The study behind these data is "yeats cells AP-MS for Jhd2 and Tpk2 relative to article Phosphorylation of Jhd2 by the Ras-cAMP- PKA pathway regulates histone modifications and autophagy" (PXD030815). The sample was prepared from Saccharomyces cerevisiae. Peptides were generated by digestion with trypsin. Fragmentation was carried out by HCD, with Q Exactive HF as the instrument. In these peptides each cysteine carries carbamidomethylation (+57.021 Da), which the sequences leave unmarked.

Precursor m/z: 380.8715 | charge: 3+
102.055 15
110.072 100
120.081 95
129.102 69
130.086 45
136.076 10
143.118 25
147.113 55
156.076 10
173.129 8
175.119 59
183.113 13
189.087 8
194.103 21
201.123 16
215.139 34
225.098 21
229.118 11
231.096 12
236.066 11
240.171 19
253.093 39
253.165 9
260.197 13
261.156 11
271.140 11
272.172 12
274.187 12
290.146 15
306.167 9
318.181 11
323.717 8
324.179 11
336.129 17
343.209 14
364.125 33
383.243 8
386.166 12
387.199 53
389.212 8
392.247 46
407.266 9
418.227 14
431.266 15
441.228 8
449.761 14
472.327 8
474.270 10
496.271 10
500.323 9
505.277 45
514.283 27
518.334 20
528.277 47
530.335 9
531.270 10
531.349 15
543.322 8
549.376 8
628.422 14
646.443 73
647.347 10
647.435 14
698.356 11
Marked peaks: 175.119 (y1 +R) | 290.146 (y2 +D) | 474.270 (y4 +AI) | 306.167 (y5(2+) +H) | 698.356 (y6 +S) | 201.123 (b2 +VT) | 183.113 (b2-H2O) | 173.129 (a2) | 102.055 (immonium E) | 110.072 (immonium H)
Candidate: VTEISHAIDR
Certainty: 85%
Other possibilities: other - 15%
Molecular formula: C48H81N15O17
Calculated mass: 1139.5935 Da
Share of listed intensity explained: 18%
Cleavages seen: 6 of 9
Neutral mass: 1139.593 Da
Order taken from the database: V1-T2, E3-I4, A7-I8